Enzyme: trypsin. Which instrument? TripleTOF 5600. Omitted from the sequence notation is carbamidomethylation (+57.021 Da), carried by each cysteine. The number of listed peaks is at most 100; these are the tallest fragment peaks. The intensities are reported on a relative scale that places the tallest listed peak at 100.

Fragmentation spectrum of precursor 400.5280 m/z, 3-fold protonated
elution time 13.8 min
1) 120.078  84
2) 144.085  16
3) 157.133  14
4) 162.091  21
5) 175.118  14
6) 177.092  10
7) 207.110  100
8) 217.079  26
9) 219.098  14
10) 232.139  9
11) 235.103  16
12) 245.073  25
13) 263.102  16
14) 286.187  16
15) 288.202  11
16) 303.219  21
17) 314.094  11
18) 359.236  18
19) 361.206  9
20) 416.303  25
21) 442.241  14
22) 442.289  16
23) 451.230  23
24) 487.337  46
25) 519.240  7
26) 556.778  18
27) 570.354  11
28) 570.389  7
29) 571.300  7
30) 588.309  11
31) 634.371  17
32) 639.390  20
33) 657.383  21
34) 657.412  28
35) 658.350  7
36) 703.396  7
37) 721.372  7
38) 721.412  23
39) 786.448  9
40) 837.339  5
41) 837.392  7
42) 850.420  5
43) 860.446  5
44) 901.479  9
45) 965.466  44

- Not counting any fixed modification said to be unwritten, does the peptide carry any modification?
  Yes. Modification entry: oxidation on M6.

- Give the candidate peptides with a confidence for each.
  SFDESM(+15.99)ALRK
Estimated probability: 99%
Alternative assignments: none

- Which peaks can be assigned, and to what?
  303.219 (y2), 416.303 (y3), 487.337 (y4), 634.371 (y5), 721.412 (y6), 361.206 (y6^2), 965.466 (y8), 556.778 (y9^2), 235.103 (b2), 286.187 (y2-NH3), 657.412 (y6-CH4SO), 703.396 (y6-H2O), 786.448 (y7-CH4SO), 901.479 (y8-CH4SO), 207.110 (a2), 263.102 (internal FD), 120.078 (immonium F)

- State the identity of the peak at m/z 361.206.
  It is y6^2 at m/z 361.206: the last 6 residues (SMALRK), charge 2+.

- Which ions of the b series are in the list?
  b2.